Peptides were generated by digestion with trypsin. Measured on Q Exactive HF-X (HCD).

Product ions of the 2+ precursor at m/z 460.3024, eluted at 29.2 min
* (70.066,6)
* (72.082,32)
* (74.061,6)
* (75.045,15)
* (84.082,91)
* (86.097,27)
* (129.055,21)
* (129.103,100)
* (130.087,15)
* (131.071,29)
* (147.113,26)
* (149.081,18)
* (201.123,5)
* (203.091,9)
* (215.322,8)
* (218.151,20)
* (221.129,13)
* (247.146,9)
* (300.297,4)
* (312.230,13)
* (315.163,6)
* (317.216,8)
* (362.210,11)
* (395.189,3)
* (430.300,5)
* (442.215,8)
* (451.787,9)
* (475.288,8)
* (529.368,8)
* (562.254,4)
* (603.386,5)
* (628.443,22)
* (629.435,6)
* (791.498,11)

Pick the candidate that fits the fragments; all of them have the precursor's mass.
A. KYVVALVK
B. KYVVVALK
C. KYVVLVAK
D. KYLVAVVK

C, peptide KYVVLVAK. Matched b and y ion counts: 5 for A, 5 for B, 8 for C and 3 for D.

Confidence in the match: 99%
Assignments: 129.103 -> y1-H2O | 84.082 -> K-NH3 immonium | 72.082 -> V immonium | 86.097 -> L/I immonium | 147.113 -> y1 | 628.443 -> y6 | 218.151 -> y2 | 130.087 -> y1-NH3 | 312.230 -> int(VVL) | 791.498 -> y7 | 451.787 -> p-NH3^2+ | 475.288 -> int(YVVL) | 317.216 -> y3 | 529.368 -> y5 | 201.123 -> y2-NH3 | 430.300 -> y4 | 603.386 -> b5